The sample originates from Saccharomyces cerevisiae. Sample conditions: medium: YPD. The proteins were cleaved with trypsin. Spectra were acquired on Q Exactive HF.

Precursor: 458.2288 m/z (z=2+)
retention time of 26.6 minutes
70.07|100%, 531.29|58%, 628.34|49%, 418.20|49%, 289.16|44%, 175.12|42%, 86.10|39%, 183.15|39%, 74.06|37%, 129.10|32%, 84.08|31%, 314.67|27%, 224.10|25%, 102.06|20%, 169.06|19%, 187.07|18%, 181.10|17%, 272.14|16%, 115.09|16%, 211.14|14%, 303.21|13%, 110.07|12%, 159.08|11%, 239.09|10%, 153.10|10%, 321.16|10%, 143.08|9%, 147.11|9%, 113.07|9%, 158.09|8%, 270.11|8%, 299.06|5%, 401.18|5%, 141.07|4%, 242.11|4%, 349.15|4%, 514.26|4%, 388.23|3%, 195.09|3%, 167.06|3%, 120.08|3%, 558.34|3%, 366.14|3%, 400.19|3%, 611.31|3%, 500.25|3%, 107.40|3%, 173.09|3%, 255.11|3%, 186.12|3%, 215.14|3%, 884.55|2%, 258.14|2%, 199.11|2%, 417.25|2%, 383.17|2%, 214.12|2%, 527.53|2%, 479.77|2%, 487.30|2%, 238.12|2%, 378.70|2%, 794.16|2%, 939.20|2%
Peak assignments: y1 at 175.12 | y2 at 289.16 | y3 at 418.20 | y4 at 531.29 | y5 at 628.34 | y5²⁺ at 314.67 | b2 at 187.07 | y1-NH3 at 158.09 | y2-NH3 at 272.14 | y3-H2O at 400.19 | y3-NH3 at 401.18 | y4-NH3 at 514.26 | y5-NH3 at 611.31 | b2-H2O at 169.06 | b3-H2O at 270.11 | a1 at 102.06 | a2 at 159.08 | internal TP-H2O at 181.10 | internal PL-CO at 183.15 | internal TP at 199.11 | internal PL at 211.14 | immonium P at 70.07 | immonium T at 74.06 | immonium L/I at 86.10
Assignment: EGTPLENR 99%
PTMs: none | Theoretical neutral mass: 914.4458 Da | Error: -3.0 ppm | Matched intensity: 70% | Order not fixed by the main ion series: E1-G2